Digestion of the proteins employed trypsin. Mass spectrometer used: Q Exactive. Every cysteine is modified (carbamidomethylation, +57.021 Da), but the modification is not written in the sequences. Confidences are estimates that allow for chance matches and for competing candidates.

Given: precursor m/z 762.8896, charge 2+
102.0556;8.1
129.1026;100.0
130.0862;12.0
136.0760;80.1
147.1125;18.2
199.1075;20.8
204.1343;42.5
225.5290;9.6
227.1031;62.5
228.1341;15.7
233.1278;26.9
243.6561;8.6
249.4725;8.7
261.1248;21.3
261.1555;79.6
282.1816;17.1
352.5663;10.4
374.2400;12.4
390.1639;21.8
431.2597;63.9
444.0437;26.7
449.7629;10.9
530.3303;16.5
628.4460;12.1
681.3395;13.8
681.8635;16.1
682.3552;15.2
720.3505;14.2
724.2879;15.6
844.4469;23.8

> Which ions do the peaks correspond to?
147.1125 is y1 +K, 204.1343 is y2 +G, 261.1555 is y3 +G, 374.2400 is y4 +I, 431.2597 is y5 +G, 530.3303 is y6 +V, 844.4469 is y9 +ENA, 261.1248 is b2 +YP, 390.1639 is b3 +E, 129.1026 is y1-H2O, 130.0862 is y1-NH3, 233.1278 is a2, 199.1075 is internal PE-CO, 227.1031 is internal PE, 228.1341 is internal AVG, 102.0556 is immonium E, 136.0760 is immonium Y

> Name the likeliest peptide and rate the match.
YPEYKENAVGIGGK
Conf.: 99%

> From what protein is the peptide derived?
Glutaconyl-CoA decarboxylase subunit alpha (FUT82_03405, A0AAE6ITU4, Treponema phagedenis), residues 371 to 384 (not unique: other genes encoding it, 1).

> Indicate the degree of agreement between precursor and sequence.
The mass error is +1.7 ppm, as the calculated m/z is 762.8883.

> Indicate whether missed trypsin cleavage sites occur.
Cleavage did not occur after K5; the total is 1.